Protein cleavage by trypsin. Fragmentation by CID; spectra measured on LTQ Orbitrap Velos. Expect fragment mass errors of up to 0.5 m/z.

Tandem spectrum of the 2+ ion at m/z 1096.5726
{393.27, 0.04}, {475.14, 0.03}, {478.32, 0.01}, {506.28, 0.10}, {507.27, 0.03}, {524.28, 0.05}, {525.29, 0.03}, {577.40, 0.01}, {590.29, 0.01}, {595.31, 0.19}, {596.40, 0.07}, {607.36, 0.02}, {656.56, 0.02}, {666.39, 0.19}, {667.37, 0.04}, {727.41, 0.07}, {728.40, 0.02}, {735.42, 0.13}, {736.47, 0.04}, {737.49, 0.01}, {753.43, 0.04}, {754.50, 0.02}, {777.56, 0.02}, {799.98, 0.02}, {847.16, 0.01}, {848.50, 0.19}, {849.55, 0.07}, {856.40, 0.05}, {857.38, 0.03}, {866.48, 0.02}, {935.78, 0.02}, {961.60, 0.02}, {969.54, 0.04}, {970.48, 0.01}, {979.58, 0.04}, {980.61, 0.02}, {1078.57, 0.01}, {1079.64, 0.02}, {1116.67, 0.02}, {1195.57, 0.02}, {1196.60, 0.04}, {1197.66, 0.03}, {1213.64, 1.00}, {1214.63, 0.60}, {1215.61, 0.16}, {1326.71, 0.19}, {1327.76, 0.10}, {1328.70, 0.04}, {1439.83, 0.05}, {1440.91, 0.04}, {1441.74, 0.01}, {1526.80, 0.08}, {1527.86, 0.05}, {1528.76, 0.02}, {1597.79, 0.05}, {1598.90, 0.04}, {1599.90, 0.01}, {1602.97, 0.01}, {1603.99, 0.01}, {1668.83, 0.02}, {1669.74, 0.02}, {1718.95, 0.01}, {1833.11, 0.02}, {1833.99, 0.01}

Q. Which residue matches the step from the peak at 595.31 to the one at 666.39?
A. Gap: 71.08 | Match: alanine (A) | Residue mass: 71.04

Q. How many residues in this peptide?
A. Number of residues: 20.

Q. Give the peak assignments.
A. 475.14 is y4, 590.29 is y5, 727.41 is y6, 856.40 is y7, 969.54 is y8, 1213.64 is y10, 1326.71 is y11, 1439.83 is y12, 1526.80 is y13, 1597.79 is y14, 524.28 is b5, 595.31 is b6, 666.39 is b7, 753.43 is b8, 866.48 is b9, 979.58 is b10, 1602.97 is b15, 1195.57 is y10-18, 1196.60 is y10-17, 393.27 is b4-18, 506.28 is b5-18, 577.40 is b6-18, 735.42 is b8-18, 848.50 is b9-18, 961.60 is b10-18, 596.40 is b6 isotope, 667.37 is b7 isotope, 728.40 is y6 isotope, 754.50 is b8 isotope, 857.38 is y7 isotope, 970.48 is y8 isotope, 980.61 is b10 isotope, 1197.66 is y10-17 isotope, 1214.63 is y10 isotope, 1327.76 is y11 isotope, 1440.91 is y12 isotope, 1527.86 is y13 isotope, 1598.90 is y14 isotope, 1603.99 is b15 isotope

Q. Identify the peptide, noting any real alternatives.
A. (-17.03)-QLVSLAASLIPFLEHDDANR (99%)